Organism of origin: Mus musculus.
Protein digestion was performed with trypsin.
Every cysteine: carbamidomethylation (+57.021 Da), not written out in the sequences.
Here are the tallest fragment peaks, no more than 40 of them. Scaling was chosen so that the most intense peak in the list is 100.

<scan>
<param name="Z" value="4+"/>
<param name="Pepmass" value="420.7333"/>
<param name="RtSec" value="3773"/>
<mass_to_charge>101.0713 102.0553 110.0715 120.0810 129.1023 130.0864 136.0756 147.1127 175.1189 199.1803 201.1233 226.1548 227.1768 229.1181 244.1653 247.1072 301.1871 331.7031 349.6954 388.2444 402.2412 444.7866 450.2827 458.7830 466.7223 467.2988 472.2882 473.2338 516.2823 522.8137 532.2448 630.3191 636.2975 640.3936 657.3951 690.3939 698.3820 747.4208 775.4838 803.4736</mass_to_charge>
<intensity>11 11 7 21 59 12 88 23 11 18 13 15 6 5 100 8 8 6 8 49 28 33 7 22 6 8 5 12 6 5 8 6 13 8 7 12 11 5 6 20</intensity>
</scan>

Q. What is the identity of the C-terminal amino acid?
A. Lysine [K].

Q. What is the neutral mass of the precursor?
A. M = (m/z − 1.00728) × 4 = 1678.904 Da.

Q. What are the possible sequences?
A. LKREYLLQYNDPK
Est. probability: 99%
Close rivals: none

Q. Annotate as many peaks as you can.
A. 244.1653 y2 | 136.0756 imm(Y) | 129.1023 y1-H2O | 402.2412 b6^2 | 147.1127 y1 | 458.7830 b7^2 | 803.4736 b6 | 199.1803 internal-LL-CO | 226.1548 y2-H2O | 636.2975 y5 | 130.0864 y1-NH3 | 473.2338 y4 | 690.3939 b5 | 101.0713 imm(Q) | 102.0553 imm(E) | 227.1768 internal-LL | 775.4838 a6 | 522.8137 b8^2

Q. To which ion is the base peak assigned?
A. The ion y2 accounts for m/z 244.1653: the last 2 residues (PK), charge 1+.

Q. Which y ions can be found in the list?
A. y1, y2, y4 and y5.

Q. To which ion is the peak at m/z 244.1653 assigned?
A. At m/z 244.1653: y2, corresponding to the last 2 residues (PK), charge 1+.

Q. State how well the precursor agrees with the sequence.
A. The m/z calculates to 420.7333, so the error is -0.1 ppm.